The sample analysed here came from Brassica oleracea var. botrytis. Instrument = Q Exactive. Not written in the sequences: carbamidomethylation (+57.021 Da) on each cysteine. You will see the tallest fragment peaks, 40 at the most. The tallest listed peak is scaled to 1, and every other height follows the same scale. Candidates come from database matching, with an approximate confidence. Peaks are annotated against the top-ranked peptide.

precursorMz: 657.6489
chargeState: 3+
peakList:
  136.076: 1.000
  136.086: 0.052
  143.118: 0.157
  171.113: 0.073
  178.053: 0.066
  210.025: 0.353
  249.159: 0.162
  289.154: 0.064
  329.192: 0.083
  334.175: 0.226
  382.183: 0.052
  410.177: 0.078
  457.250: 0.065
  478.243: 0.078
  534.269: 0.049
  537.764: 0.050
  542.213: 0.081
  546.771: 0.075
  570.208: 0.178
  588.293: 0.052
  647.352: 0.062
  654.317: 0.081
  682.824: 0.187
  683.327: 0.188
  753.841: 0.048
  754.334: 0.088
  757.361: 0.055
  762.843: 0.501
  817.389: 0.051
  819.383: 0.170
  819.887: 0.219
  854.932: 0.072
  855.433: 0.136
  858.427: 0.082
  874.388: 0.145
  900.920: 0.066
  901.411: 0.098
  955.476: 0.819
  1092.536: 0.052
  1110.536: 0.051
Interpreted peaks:
| m/z | ion |
|---|---|
| 136.076 | Y immonium |
| 955.476 | y11 |
| 762.843 | y17 2+ |
| 334.175 | b3 |
| 819.887 | y18 2+ isotope |
| 683.327 | b15-H2O 2+ |
| 682.824 | y16 2+ |
| 819.383 | y18 2+ |
| 143.118 | a2 |
| 901.411 | y19 2+ isotope |
| 754.334 | y17-NH3 2+ |
| 329.192 | y3 |
| 858.427 | y10 |
| 654.317 | y15 2+ |
| 478.243 | y11 2+ |
| 546.771 | y12 2+ |
| 171.113 | b2 |
| 900.920 | y19 2+ |
| 457.250 | y5 |
| 588.293 | y6 |
| 1092.536 | y12 |
| 753.841 | y17-H2O 2+ |
Putative peptide: GLYLCGSGAHPGGGVMGAPGR, probability 99%
PTMs: only the fixed ones
Formula: C83H131N27O25S2
Error: -0.1 ppm
Intensity explained: 71%
Backbone bonds with an ion: 11 of 20
Neutral mass: 1969.925 Da
Order taken from the database: G1-L2, S7-A9, G12-V15, G17-A18, P19-R21